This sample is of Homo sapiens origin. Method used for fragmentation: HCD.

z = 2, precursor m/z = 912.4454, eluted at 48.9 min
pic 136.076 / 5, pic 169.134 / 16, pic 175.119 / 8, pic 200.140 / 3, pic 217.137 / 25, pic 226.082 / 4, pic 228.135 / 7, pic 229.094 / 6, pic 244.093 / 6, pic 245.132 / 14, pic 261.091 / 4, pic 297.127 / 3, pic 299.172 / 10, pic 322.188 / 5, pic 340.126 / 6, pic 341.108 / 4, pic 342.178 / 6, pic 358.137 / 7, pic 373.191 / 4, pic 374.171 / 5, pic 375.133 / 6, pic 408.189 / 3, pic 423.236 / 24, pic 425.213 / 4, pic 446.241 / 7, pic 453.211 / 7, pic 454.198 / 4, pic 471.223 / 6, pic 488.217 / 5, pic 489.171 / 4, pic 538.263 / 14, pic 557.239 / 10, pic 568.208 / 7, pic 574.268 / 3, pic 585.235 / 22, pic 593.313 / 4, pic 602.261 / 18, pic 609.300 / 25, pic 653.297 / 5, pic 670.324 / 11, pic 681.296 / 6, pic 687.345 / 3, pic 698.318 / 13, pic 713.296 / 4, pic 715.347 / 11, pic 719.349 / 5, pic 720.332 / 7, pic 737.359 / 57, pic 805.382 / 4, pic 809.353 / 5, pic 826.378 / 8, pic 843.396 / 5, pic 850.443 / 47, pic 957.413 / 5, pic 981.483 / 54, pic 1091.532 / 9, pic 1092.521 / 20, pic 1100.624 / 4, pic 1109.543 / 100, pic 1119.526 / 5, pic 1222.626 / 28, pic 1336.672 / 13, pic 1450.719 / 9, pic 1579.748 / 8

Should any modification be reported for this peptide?
No modification to report.

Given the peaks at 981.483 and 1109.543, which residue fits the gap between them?
The spacing of 128.060 matches glutamine (Q), whose residue mass is 128.059.

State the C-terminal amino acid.
Arginine, written R.

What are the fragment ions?
175.119 -> y(1); 200.140 -> NI-CO internal; 217.137 -> a(2); 226.082 -> EN-H2O internal; 228.135 -> NI internal; 229.094 -> NN internal; 244.093 -> EN internal; 245.132 -> b(2); 261.091 -> ME internal; 322.188 -> y(2); 340.126 -> ENN-H2O internal; 342.178 -> NNI internal; 358.137 -> ENN internal; 373.191 -> IQM internal; 374.171 -> b(3); 375.133 -> MEN internal; 423.236 -> y(3); 471.223 -> ENNI internal; 488.217 -> b(4); 538.263 -> y(4); 574.268 -> a(5); 585.235 -> b(5)-NH3; 602.261 -> b(5); 609.300 -> y(5); 698.318 -> b(6)-NH3; 715.347 -> b(6); 719.349 -> y(6)-H2O; 720.332 -> y(6)-NH3; 737.359 -> y(6); 826.378 -> b(7)-NH3; 850.443 -> y(7); 957.413 -> b(8)-NH3; 981.483 -> y(8); 1091.532 -> y(9)-H2O; 1092.521 -> y(9)-NH3; 1109.543 -> y(9); 1222.626 -> y(10); 1336.672 -> y(11); 1450.719 -> y(12); 1579.748 -> y(13)

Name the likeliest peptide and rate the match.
{"LMENNIQMIQADTFR": 0.99}